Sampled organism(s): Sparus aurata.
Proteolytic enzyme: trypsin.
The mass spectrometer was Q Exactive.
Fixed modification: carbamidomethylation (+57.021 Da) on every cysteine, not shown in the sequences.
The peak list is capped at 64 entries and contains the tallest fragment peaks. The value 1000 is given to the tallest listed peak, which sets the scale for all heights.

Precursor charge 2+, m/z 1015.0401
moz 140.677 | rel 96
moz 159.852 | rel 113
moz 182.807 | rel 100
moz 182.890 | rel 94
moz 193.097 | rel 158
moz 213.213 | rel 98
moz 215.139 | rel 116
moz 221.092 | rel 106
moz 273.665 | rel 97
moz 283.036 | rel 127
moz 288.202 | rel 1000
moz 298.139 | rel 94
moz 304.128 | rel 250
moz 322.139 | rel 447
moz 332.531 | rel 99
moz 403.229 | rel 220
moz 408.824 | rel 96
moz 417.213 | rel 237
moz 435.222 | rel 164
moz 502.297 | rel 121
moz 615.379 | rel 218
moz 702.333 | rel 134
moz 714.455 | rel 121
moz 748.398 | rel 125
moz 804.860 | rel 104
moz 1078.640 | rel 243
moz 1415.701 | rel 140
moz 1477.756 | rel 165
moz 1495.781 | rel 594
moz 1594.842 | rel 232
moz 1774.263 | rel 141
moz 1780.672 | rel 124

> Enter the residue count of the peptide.
19 amino acid residues.

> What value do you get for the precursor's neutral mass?
(m/z − 1.00728) × 2 = 2028.066 Da.

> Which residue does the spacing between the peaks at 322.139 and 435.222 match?
The residue mass of leucine or isoleucine (L/I) is 113.084, which matches the gap of 113.083.

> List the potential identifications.
GYTLVSGGTDNHLVLVDLR
Estimated confidence: confident

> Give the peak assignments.
- a2, 193.097
- int. TL, 215.139
- b2, 221.092
- y2, 288.202
- b3-H2O, 304.128
- b3, 322.139
- y3, 403.229
- b4-H2O, 417.213
- b4, 435.222
- y4, 502.297
- y5, 615.379
- y6, 714.455
- y14++, 748.398
- y9, 1078.640
- y14, 1495.781
- y15, 1594.842

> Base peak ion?
What appears at m/z 288.202 is y2, namely the last 2 residues (LR), charge 1+.